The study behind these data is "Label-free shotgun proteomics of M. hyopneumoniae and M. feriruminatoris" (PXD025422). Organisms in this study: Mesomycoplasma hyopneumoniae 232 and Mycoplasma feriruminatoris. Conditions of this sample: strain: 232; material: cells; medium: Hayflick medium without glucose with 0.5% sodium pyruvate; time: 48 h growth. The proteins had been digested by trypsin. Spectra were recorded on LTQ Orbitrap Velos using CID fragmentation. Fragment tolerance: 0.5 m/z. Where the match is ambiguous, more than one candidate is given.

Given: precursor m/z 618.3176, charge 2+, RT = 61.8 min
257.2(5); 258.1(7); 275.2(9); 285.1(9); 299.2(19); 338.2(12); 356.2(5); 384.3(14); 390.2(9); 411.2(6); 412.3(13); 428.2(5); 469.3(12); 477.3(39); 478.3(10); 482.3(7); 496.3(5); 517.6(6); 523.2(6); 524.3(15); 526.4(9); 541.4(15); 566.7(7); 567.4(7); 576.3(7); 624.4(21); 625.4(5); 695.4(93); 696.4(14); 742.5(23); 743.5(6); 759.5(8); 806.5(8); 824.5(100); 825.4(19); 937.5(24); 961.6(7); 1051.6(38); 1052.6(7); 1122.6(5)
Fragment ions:
y_2 +QK 275.2
y_3 +D 390.2
y_4 +S 477.3
y_5 +F 624.4
y_6 +A 695.4
y_7 +E 824.5
y_8 +L 937.5
y_8^2 469.3
y_9 +N 1051.6
y_9^2 526.4
y_10 +A 1122.6
b_3 +LAN 299.2
b_4 +L 412.3
b_5 +E 541.4
b_7 +AF 759.5
b_9 +SD 961.6
y_2-H2O 257.2
y_2-NH3 258.1
y_7-H2O 806.5
b_5-H2O 523.2
b_5-NH3 524.3
b_7-NH3 742.5
a_4 384.3
y_4 iso1 478.3
y_5 iso1 625.4
y_6 iso1 696.4
b_7-NH3 iso1 743.5
y_7 iso1 825.4
y_9 iso1 1052.6
Peptide matches: {"LANLEAFSDQK": "secure, 99%"}
Modified residues: none | Chemical formula: C54H86N14O19 | Calculated monoisotopic mass: 1234.6194 Da | Explained intensity: 88% | Neutral mass: 1234.621 Da | Residues the ladder does not order: Q10-K11